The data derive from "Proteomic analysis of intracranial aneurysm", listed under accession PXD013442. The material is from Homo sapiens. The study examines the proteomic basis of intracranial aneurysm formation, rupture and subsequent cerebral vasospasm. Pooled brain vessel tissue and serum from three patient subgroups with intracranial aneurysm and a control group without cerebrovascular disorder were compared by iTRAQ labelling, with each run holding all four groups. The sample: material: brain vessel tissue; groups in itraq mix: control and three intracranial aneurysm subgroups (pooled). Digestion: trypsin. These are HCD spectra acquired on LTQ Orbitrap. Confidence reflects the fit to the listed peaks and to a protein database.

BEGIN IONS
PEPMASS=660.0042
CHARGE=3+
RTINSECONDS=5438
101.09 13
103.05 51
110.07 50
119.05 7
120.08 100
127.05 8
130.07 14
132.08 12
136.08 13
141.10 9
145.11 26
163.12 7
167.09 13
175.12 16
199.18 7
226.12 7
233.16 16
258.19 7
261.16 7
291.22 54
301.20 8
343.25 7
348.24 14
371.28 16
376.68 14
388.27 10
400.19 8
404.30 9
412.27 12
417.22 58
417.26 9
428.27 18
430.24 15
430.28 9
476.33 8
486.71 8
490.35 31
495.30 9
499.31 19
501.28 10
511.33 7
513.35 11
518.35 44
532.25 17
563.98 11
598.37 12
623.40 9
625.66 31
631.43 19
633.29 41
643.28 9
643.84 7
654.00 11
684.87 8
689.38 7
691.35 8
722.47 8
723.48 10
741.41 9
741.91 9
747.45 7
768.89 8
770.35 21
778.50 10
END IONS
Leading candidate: (itraq4)-ILFIFIDSDHTDNQR
Probability: 0.99
Elemental formula: C86[13C]3H136N23[15N]O27
Monoisotopic mass: 1977.0078 Da
Precursor error: -8.6 ppm
Cleavages seen: 11 of 14
Protein's organism: Homo sapiens
Neutral mass: 1976.991 Da
Assigned peaks: 175.12 -> y_1; 417.22 -> y_3; 532.25 -> y_4; 633.29 -> y_5; 770.35 -> y_6; 486.71 -> y_8++; 258.19 -> b_1; 371.28 -> b_2; 518.35 -> b_3; 631.43 -> b_4; 778.50 -> b_5; 400.19 -> y_3-NH3; 376.68 -> y_6-H2O++; 490.35 -> a_3; 654.00 -> precursor-H2O+++; 233.16 -> int. LF-CO; 261.16 -> int. LF; 110.07 -> imm H; 120.08 -> imm F; 145.11 -> tag ion